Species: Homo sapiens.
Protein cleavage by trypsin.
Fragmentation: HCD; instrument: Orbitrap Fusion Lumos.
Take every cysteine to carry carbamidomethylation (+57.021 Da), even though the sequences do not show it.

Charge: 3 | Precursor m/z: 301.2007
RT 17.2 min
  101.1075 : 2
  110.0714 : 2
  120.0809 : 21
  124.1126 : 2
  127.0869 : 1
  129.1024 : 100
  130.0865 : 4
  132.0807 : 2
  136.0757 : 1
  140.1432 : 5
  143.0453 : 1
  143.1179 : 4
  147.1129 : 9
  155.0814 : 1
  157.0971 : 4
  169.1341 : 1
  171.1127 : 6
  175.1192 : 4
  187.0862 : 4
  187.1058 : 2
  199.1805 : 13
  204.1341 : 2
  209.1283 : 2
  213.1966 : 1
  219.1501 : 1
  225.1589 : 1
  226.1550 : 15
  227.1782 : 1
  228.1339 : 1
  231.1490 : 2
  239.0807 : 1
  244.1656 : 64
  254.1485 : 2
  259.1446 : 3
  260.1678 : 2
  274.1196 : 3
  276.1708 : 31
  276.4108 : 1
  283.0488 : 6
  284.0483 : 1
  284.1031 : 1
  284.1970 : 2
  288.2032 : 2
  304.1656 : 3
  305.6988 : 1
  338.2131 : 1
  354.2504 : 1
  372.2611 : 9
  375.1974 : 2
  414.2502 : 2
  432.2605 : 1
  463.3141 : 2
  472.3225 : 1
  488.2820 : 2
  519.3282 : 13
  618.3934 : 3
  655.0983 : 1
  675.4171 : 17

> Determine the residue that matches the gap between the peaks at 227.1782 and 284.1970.
With a residue mass of 57.0215, glycine (G) matches the gap of 57.0188.

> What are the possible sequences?
- IIGVFKPK, probability 0.99

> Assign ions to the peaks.
y1 147.1129, y2 244.1656, y3 372.2611, y4 519.3282, y4(2+) 260.1678, y5 618.3934, y6 675.4171, y6(2+) 338.2131, b2 227.1782, b3 284.1970, y1-H2O 129.1024, y1-NH3 130.0865, y2-H2O 226.1550, y3-H2O 354.2504, a2 199.1805, internal IG-CO 143.1179, internal GV 157.0971, internal IG 171.1127, internal FK 276.1708, internal GVF 304.1656, internal GVFK 432.2605, imm K 101.1075, imm F 120.0809

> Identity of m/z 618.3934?
You are looking at y5 at m/z 618.3934, which corresponds to the last 5 residues (VFKPK), charge 1+.

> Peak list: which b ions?
b2 and b3.

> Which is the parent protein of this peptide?
Phosphatidylinositol 4-kinase type 2-beta (PI4K2B, Q8TCG2), residues 143 to 150.